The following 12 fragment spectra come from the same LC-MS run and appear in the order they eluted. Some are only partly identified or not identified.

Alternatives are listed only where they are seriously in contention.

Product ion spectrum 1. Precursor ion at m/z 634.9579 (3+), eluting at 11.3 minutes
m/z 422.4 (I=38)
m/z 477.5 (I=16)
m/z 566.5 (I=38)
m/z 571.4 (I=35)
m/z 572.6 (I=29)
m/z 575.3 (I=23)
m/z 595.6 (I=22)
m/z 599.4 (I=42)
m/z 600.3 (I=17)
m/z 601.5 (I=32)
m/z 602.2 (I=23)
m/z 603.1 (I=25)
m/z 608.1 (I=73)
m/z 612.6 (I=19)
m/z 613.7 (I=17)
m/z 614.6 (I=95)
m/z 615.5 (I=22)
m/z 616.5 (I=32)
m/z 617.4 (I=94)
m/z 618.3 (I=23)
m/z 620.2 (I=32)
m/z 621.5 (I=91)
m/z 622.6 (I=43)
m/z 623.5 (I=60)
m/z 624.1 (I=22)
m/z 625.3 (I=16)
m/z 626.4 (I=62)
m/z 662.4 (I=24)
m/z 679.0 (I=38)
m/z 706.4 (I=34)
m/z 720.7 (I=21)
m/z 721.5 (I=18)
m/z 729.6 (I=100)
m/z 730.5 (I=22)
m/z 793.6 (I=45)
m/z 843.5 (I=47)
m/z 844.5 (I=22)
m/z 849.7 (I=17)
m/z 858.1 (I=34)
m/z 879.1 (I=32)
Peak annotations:
- y5, 575.3
- y6 +M, 706.4
- y7 +H, 843.5
- y11^2, 621.5
- y12^2 +N(+0.98), 679.0
- y13^2 +T, 729.6
- y14^2 +K, 793.6
- y15^2 +E, 858.1
- y16^3 +S, 601.5
- b6, 662.4
- b11^2, 599.4
- b16^2, 879.1
- y7 isotope, 844.5
Possible peptides:
1. TSEKTN(+0.98)GNVQHMNANEK (0.95)
Error: -1.0 ppm
Explained intensity: 38%

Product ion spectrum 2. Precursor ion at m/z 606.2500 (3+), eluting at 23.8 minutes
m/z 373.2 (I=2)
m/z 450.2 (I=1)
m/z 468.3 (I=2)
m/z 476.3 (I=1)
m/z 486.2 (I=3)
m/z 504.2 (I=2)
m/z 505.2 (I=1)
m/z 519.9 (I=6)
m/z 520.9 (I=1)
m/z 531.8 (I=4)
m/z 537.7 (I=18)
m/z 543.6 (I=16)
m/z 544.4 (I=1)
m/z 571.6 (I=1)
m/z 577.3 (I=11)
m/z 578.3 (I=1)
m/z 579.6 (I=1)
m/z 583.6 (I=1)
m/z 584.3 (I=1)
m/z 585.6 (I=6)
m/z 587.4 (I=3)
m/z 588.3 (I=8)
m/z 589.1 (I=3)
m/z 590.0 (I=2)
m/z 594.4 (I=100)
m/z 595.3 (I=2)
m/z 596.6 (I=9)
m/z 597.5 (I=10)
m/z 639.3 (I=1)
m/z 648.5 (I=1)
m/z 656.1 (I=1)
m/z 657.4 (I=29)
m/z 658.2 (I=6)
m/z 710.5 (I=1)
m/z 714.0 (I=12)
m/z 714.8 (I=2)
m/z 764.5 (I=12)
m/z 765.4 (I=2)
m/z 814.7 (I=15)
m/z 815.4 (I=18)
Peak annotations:
- y9^2, 519.9
- y10^2 +N(+0.98), 577.3
- y11^2 +C(+57.02), 657.4
- y12^2 +L, 714.0
- y13^2 +T, 764.5
- y14^2 +T, 814.7
- y14^3, 543.6
- b5, 504.2
- b5-H2O, 486.2
Possible peptides:
1. STTTLC(+57.02)N(+0.98)GRGEC(+57.02)SC(+57.02)GR (0.85)
Error: -0.9 ppm
Explained intensity: 33%

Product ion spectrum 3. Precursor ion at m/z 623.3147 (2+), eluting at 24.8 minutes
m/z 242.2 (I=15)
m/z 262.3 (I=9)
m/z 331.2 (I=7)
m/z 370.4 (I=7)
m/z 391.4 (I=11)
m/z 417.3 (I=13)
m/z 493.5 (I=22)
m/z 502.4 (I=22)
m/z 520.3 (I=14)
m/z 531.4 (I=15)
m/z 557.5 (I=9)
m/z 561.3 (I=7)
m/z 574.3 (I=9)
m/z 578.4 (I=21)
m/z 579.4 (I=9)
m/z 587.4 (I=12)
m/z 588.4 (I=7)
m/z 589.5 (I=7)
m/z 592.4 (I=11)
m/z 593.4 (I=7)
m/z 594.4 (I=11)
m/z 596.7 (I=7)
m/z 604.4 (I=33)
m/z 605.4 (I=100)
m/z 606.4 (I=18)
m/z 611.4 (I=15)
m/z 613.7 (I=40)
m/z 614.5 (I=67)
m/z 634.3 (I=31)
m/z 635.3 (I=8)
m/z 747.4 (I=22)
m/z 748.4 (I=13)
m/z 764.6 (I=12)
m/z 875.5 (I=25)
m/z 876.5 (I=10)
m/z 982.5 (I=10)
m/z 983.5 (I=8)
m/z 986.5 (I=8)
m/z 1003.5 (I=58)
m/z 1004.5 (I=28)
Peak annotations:
- y2 +SR, 262.3
- y3 +E, 391.4
- y4 +E, 520.3
- y5 +N, 634.3
- y6 +L, 747.4
- y7 +Q, 875.5
- y8 +Q, 1003.5
- y8^2, 502.4
- b2 +LQ, 242.2
- b3 +Q, 370.4
- b5 +QL, 611.4
- y8-NH3, 986.5
- y9-H2O^2, 557.5
- b5-NH3, 594.4
- p-H2O^2, 613.7
- y5 isotope, 635.3
- y6 isotope, 748.4
- y7 isotope, 876.5
- y8 isotope, 1004.5
Possible peptides:
1. LQQQLNEESR picked at isotope +1 (0.99)
Explained intensity: 47%

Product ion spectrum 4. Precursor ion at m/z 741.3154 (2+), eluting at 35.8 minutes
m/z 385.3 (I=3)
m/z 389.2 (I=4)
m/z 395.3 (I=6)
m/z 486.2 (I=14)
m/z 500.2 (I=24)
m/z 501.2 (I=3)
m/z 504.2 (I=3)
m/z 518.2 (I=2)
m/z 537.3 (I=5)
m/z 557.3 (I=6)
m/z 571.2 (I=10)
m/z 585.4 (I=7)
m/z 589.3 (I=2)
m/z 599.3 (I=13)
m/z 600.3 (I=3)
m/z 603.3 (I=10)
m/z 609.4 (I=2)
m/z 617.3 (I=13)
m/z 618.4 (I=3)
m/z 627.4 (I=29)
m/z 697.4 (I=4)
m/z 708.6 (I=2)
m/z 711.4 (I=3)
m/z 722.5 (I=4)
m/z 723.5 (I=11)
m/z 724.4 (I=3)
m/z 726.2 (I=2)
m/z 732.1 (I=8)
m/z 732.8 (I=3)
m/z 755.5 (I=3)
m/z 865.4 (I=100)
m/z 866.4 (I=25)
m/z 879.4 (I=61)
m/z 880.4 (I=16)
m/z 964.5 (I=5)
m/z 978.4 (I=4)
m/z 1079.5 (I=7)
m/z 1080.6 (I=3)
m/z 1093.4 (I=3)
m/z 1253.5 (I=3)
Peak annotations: no assignments
Possible peptides: not identified

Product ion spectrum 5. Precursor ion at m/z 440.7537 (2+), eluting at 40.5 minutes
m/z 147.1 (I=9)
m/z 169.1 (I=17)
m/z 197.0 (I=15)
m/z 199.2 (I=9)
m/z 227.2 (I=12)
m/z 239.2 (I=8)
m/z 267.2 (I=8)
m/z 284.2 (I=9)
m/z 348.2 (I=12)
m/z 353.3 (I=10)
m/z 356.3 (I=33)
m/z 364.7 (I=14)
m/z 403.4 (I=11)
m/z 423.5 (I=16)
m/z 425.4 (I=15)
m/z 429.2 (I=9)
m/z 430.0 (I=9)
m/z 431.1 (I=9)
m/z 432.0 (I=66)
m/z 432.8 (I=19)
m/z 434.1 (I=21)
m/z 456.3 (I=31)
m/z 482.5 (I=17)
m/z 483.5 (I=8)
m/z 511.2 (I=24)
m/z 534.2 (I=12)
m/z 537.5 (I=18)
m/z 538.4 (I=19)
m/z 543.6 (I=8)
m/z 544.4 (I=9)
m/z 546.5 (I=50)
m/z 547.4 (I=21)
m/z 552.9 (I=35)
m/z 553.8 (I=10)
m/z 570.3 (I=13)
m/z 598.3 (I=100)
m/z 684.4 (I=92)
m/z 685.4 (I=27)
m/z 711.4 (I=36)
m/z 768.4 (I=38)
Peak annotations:
- y4, 456.3
- y5 +N, 570.3
- y6 +N, 684.4
- b2 +PV, 197.0
- a2, 169.1
- p-H2O^2, 432.0
- y6 isotope, 685.4
Possible peptides:
1. PVNNPALR (0.55)

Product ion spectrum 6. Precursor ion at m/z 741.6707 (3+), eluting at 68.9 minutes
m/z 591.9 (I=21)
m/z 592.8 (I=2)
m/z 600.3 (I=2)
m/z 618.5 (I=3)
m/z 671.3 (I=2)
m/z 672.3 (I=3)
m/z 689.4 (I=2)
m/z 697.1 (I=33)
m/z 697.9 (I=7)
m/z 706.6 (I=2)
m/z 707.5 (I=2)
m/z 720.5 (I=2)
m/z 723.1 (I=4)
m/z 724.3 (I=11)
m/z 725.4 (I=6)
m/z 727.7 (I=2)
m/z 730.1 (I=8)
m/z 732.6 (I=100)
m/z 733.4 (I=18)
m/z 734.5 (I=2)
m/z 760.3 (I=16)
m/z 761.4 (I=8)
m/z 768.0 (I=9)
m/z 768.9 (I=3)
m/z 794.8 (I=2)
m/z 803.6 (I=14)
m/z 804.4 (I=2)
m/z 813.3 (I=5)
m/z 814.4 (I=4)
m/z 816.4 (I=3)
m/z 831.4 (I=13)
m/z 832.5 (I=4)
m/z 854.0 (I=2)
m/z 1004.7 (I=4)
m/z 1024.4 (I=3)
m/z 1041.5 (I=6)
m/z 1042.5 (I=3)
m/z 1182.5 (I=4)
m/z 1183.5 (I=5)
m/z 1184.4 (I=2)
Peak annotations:
- y10, 1182.5
- y10^2, 591.9
- y12^2 +PL, 697.1
- y13^2 +A, 732.6
- y14^2 +A, 768.0
- y15^2 +A, 803.6
- y19^2, 1004.7
- b7, 689.4
- b8 +A, 760.3
- b9 +A, 831.4
- b11 +PL, 1041.5
- b7-NH3, 672.3
- b9-H2O, 813.3
- b8 isotope, 761.4
- b9 isotope, 832.5
- b11 isotope, 1042.5
Possible peptides:
1. NTESSVAAAPLPEGYND(+14.02)GC(+57.02)TR (0.25)
2. NTESSVAAAPLPE(+14.02)GYNDGC(+57.02)TR (0.10)
Positional isomers that this scan does not fully resolve.

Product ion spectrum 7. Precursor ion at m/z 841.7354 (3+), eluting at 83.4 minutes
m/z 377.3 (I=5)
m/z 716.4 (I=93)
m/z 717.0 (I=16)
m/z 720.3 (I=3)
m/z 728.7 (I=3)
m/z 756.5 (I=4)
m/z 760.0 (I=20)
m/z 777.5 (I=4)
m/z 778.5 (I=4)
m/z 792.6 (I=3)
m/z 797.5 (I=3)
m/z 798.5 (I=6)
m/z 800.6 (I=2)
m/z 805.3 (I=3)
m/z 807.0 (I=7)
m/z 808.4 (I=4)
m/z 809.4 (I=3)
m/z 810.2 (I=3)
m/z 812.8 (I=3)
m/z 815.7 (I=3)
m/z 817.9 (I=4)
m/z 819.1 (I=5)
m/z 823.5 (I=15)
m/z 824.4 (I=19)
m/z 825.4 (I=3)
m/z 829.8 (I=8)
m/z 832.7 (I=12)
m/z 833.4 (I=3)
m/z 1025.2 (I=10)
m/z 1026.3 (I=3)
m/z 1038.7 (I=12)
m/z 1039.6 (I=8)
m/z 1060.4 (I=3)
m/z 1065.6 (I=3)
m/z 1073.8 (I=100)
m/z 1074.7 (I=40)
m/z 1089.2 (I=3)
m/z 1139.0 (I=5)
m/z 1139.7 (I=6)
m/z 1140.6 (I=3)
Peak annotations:
- y9, 1060.4
- y14^2, 807.0
- y18^2, 1025.2
- y19^2 +P, 1073.8
- y19^3, 716.4
- y20^2 +M, 1139.0
- y20^3, 760.0
- b3 +NMM, 377.3
Possible peptides:
1. NMMPPPNQRPSPDQPFPLSTDR picked at isotope +1 (0.65)

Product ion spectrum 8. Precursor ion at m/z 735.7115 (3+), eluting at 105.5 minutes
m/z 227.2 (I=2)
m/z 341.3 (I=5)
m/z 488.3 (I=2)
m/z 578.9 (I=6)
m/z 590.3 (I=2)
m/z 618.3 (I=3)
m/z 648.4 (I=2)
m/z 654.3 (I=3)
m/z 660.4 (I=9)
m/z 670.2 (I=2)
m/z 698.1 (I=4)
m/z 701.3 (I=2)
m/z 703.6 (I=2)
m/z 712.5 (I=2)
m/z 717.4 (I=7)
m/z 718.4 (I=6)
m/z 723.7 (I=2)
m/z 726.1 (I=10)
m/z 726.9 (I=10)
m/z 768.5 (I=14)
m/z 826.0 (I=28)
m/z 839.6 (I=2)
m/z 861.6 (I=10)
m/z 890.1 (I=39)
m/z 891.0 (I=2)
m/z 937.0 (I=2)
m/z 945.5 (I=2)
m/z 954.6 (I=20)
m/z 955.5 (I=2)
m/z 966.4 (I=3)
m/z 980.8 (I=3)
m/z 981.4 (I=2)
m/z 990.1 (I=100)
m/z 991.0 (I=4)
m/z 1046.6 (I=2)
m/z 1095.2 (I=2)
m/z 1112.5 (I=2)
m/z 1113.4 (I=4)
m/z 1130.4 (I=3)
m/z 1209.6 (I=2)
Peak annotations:
- y14^2, 768.5
- y15^2 +N(+0.98), 826.0
- y16^2 +A, 861.6
- y17^2 +G, 890.1
- y18^2 +E, 954.6
- y19^2 +A, 990.1
- y20^3 +I, 698.1
- b2 +II, 227.2
- b7, 670.2
- y18-H2O^2, 945.5
- y5-NH3 or y19^3, 660.4
Possible peptides:
1. IIAEGAN(+0.98)GPTTMGADKIFLER (0.90)
Error: -0.9 ppm
Explained intensity: 70%

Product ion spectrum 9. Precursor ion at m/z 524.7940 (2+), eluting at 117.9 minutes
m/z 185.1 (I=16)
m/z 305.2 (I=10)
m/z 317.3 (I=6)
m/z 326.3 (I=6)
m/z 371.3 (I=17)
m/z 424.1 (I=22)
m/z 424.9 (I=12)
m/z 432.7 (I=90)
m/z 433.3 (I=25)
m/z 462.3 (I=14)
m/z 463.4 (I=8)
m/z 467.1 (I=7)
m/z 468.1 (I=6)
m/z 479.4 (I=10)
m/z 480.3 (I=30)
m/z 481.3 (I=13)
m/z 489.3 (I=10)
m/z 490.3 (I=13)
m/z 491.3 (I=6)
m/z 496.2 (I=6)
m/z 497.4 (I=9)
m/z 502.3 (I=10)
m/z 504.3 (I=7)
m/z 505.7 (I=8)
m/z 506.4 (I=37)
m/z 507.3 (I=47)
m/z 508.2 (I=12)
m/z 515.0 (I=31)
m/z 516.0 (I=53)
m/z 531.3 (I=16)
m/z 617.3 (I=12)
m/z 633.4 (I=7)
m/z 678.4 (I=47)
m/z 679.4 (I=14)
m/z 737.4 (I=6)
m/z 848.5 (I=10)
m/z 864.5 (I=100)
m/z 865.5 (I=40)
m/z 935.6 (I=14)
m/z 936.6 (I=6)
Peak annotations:
- y3 +GIK, 317.3
- y5 +VN(+0.98), 531.3
- y6 +F, 678.4
- y7 +W, 864.5
- y7^2, 432.7
- y8 +A, 935.6
- b2 +IA, 185.1
- b3 +W, 371.3
- b5 +FV, 617.3
- a4, 490.3
- p-H2O^2, 516.0
- y6 isotope, 679.4
- y7 isotope, 865.5
- y8 isotope, 936.6
Possible peptides:
1. IAWFVN(+0.98)GIK (0.98)
Error: -1.8 ppm
Explained intensity: 55%

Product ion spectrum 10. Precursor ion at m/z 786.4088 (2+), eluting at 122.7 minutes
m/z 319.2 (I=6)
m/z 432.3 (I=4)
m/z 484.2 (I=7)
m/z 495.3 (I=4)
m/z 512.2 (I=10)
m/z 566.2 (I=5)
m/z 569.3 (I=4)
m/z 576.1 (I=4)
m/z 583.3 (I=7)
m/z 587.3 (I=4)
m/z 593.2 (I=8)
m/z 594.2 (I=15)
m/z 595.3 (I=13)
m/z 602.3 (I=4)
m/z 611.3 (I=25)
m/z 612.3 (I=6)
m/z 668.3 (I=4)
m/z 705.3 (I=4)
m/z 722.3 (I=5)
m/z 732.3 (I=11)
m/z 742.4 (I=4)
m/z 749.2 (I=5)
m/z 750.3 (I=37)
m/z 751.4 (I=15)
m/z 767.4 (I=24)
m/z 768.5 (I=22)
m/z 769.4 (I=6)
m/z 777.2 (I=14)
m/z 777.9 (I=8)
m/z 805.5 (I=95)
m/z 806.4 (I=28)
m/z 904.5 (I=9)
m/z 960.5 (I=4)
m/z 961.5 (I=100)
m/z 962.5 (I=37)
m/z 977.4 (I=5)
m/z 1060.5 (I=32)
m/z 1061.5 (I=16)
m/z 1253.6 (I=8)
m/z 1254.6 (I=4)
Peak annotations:
- y3 +N(+0.98)GK, 319.2
- y4 +L, 432.3
- y5 +Y, 595.3
- y7 +PI, 805.5
- y8 +V, 904.5
- y9 +G, 961.5
- y10 +V, 1060.5
- b4, 512.2
- b5 +V, 611.3
- b6 +G, 668.3
- b7 +V, 767.4
- b9 +PI, 977.4
- b11 +YL, 1253.6
- b4-NH3, 495.3
- b5-H2O, 593.2
- b5-NH3, 594.2
- b7-NH3, 750.3
- b9-NH3, 960.5
- a4, 484.2
- a5, 583.3
- p-H2O^2, 777.2
- b5 isotope, 612.3
- b7-NH3 isotope, 751.4
- y7 isotope, 806.4
- y9 isotope, 962.5
- y10 isotope, 1061.5
- b11 isotope, 1254.6
Possible peptides:
1. YSNFVGVPIYLN(+0.98)GK (0.95)
Error: -0.1 ppm
Explained intensity: 86%

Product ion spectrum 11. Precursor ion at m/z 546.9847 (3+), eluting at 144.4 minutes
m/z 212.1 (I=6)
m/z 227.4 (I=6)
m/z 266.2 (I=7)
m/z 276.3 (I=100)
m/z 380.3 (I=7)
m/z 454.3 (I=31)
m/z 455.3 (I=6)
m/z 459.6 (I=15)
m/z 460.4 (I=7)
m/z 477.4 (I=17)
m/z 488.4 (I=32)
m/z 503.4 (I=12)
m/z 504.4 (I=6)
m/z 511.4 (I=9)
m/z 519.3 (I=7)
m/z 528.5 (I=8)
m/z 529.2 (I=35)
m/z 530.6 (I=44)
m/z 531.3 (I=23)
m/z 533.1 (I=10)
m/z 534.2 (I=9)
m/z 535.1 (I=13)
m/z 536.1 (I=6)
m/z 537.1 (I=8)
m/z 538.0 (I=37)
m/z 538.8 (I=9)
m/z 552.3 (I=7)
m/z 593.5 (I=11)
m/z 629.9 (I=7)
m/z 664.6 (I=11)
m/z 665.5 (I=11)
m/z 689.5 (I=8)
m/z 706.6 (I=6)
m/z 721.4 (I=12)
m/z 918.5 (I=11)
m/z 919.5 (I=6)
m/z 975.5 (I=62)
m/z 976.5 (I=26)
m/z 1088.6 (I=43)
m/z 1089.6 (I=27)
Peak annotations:
- y4, 454.3
- y5^2 +P, 276.3
- y6 +I, 664.6
- y7 +G, 721.4
- b8, 918.5
- b8^2, 459.6
- b9 +G, 975.5
- b9^2, 488.4
- b10 +I, 1088.6
- b11^2 +P, 593.5
- b3-H2O, 266.2
- a5, 531.3
- y4 isotope, 455.3
- b8 isotope, 919.5
- b9 isotope, 976.5
- b10 isotope, 1089.6
Possible peptides:
1. LLGQFM(+15.99)LVGIPPAPR(+14.02) (0.35)

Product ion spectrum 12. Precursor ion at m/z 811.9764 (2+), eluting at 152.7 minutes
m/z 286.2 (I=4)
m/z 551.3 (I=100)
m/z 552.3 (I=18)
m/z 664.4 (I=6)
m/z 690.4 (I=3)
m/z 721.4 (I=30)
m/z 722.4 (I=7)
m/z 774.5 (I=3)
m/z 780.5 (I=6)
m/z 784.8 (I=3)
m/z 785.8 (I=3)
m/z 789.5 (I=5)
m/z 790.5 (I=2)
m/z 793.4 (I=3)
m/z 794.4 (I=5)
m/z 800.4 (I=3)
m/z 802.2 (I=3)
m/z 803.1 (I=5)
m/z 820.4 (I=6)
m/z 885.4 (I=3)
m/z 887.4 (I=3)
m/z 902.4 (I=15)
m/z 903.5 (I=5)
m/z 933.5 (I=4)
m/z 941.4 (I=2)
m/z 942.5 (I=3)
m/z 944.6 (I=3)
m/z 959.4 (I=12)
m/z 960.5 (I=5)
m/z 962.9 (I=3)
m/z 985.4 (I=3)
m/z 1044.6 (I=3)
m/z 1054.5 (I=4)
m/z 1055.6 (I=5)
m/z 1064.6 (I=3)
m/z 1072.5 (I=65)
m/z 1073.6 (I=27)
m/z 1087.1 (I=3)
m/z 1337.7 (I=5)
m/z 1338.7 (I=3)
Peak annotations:
- y2 +PR(+14.02), 286.2
- y5 +PPA, 551.3
- y6 +I, 664.4
- y7 +G, 721.4
- y8 +V, 820.4
- y9 +L, 933.5
- y10 +M, 1064.6
- b6, 690.4
- b8 +LV, 902.4
- b9 +G, 959.4
- b10 +I, 1072.5
- b13 +PPA, 1337.7
- b8-NH3, 885.4
- b9-H2O, 941.4
- b9-NH3, 942.5
- b10-H2O, 1054.5
- b10-NH3, 1055.6
- a10, 1044.6
- p-H2O^2, 803.1
- y5 isotope, 552.3
- y7 isotope, 722.4
- b8 isotope, 903.5
- b9 isotope, 960.5
- b10 isotope, 1073.6
- b13 isotope, 1338.7
Possible peptides:
1. LLGQFMLVGIPPAPR(+14.02) (0.90)
Error: +0.3 ppm
Explained intensity: 87%

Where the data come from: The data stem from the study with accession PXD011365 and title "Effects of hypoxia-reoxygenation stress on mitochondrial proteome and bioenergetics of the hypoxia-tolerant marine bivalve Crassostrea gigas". Taxonomy: Magallana gigas. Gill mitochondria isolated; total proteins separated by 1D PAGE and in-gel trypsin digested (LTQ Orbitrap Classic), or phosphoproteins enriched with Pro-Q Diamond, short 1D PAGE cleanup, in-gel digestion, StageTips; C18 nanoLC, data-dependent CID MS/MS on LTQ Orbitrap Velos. The sample: material: gill mitochondria; extract: phosphoprotein-enriched mitochondrial proteins. Enzymatic digestion was performed using trypsin. Fragmented by CID. MS2 resolution: low (0.5 m/z tolerance).